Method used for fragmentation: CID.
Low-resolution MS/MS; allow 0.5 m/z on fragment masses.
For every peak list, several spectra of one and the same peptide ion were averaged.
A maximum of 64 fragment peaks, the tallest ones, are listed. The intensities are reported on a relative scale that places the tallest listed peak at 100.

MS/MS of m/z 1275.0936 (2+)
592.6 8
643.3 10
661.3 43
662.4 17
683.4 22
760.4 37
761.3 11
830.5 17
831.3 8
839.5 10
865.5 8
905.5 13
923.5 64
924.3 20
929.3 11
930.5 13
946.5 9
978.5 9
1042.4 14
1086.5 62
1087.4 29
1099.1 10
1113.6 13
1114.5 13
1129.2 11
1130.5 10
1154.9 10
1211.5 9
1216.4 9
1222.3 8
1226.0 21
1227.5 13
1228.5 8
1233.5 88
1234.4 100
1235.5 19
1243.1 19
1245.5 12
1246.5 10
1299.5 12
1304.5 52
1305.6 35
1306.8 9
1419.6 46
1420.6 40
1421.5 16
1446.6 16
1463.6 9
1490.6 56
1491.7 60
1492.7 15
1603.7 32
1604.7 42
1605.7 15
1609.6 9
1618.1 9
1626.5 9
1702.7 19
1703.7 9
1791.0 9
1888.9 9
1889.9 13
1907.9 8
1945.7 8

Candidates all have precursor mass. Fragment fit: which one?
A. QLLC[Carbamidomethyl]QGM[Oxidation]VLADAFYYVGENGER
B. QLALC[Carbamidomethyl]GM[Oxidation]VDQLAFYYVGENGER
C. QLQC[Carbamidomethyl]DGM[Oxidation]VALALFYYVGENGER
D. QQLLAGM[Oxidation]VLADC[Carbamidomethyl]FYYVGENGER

Option: A; peptide: QLLC[Carbamidomethyl]QGM[Oxidation]VLADAFYYVGENGER. Matched b and y ions: 20 for A, 15 for B, 12 for C and 10 for D.

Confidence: 99%
Labelled peaks: 661.3 is y6; 760.4 is y7; 923.5 is y8; 1086.5 is y9; 1233.5 is y10; 1304.5 is y11; 1419.6 is y12; 1490.6 is y13; 1603.7 is y14; 1702.7 is y15; 1211.5 is y21++; 643.3 is b5; 946.5 is b8; 1130.5 is b10; 1245.5 is b11; 1463.6 is b13; 1888.9 is b16; 1945.7 is b17; 1889.9 is y17-NH3; 683.4 is b6-NH3; 929.3 is b8-NH3; 1042.4 is b9-NH3; 1113.6 is b10-NH3; 1227.5 is b11-H2O; 1299.5 is b12-NH3; 1446.6 is b13-NH3; 662.4 is y6 iso1; 761.3 is y7 iso1; 1087.4 is y9 iso1; 1246.5 is b11 iso1; 1305.6 is y11 iso1; 1420.6 is y12 iso1; 1491.7 is y13 iso1; 1703.7 is y15 iso1